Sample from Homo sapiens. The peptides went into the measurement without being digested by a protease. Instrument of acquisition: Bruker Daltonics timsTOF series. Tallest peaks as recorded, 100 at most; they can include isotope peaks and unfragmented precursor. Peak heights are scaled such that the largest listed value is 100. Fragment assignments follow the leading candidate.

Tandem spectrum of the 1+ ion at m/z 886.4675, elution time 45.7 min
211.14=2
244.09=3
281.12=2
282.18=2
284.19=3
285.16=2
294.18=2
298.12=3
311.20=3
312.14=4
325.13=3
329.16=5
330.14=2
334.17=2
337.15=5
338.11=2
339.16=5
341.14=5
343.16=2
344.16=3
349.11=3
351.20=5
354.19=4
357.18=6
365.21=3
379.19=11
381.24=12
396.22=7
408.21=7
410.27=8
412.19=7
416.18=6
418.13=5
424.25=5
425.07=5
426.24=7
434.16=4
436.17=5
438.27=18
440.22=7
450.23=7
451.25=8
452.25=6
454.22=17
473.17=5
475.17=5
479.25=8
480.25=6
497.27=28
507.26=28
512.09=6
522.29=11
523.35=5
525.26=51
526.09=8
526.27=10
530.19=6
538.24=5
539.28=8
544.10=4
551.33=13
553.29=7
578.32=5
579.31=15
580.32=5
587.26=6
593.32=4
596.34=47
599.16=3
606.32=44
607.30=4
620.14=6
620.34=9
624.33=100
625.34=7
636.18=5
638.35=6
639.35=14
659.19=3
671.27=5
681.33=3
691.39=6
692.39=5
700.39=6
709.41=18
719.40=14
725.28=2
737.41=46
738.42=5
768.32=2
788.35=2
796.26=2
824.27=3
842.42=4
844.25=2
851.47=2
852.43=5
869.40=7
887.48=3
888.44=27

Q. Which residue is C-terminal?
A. It is methionine (M).

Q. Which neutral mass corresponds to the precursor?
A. Applying (m/z − 1.00728) × 1 yields 885.460 Da.

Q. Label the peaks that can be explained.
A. 700.39 [y7], 244.09 [b3 +GEG], 341.14 [b4 +P], 454.22 [b5 +I], 525.26 [b6 +A], 624.33 [b7 +V], 737.41 [b8 +I], 507.26 [b6-H2O], 606.32 [b7-H2O], 719.40 [b8-H2O], 426.24 [a5], 497.27 [a6], 596.34 [a7], 709.41 [a8], 282.18 [PIA internal], 284.19 [IAV internal], 381.24 [PIAV internal], 526.27 [b6 isotope], 625.34 [b7 isotope], 738.42 [b8 isotope]

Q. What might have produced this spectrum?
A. GEGPIAVIM
Confidence: fairly high
Runners-up: LENPAVIM [very low]
The fragments do not clearly separate these candidates.